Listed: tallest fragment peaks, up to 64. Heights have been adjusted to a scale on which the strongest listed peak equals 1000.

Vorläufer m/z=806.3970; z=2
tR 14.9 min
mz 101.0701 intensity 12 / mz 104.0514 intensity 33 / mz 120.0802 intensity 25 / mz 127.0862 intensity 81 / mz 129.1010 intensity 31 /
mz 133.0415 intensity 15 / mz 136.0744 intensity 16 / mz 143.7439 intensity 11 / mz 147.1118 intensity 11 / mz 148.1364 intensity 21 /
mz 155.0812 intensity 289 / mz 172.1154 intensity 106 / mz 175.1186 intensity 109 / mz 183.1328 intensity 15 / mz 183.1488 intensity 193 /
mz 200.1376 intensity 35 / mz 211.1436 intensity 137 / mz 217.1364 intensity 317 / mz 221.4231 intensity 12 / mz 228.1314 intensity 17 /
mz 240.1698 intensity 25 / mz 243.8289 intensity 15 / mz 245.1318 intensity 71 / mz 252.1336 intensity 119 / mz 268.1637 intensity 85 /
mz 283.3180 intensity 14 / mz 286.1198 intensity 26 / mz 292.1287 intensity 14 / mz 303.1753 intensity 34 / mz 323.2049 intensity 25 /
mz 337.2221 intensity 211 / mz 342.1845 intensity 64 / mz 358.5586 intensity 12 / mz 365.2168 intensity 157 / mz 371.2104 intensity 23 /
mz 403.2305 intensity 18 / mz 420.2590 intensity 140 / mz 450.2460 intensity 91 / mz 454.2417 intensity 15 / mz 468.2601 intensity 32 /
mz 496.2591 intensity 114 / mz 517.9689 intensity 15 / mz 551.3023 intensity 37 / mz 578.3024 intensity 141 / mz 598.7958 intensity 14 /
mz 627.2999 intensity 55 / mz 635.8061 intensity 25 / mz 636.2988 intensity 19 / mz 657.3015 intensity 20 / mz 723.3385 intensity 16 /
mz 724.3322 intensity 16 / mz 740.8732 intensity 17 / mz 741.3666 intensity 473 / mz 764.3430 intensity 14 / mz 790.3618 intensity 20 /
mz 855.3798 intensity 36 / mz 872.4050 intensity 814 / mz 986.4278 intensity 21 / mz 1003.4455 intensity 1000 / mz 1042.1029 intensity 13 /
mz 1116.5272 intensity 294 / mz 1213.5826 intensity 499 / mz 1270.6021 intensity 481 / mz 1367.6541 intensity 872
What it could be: {"MLPGPLMMYQFQR": "secure"}
Modified residues: none; Chemical formula: C73H114N18O17S3; Cleavages seen: 12 of 12; Measured neutral mass: 1610.779 Da; Stretches of unproven order: none
Labelled peaks: 101.0701 Q immonium | 104.0514 M immonium | 120.0802 F immonium | 127.0862 int(PG-CO) | 136.0744 Y immonium | 155.0812 int(PG) | 175.1186 y1 | 183.1488 int(LP-CO) | 211.1436 int(LP) | 217.1364 a2 | 245.1318 b2 | 252.1336 int(PGP) | 268.1637 int(LPG) | 292.1287 int(YQ) | 303.1753 y2 | 342.1845 b3 | 365.2168 int(LPGP) | 450.2460 y3 | 468.2601 a5 | 496.2591 b5 | 578.3024 y4 | 627.2999 int(PGPLMM) | 635.8061 y10(2+) | 724.3322 y5-NH3 | 740.8732 y12(2+) | 741.3666 y5 | 764.3430 int(PLMMYQ) | 855.3798 y6-NH3 | 872.4050 y6 | 986.4278 y7-NH3 | 1003.4455 y7 | 1116.5272 y8 | 1213.5826 y9 | 1270.6021 y10 | 1367.6541 y11

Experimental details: Proteolysis was carried out with trypsin. Tandem mass spectra were obtained on Orbitrap Fusion Lumos.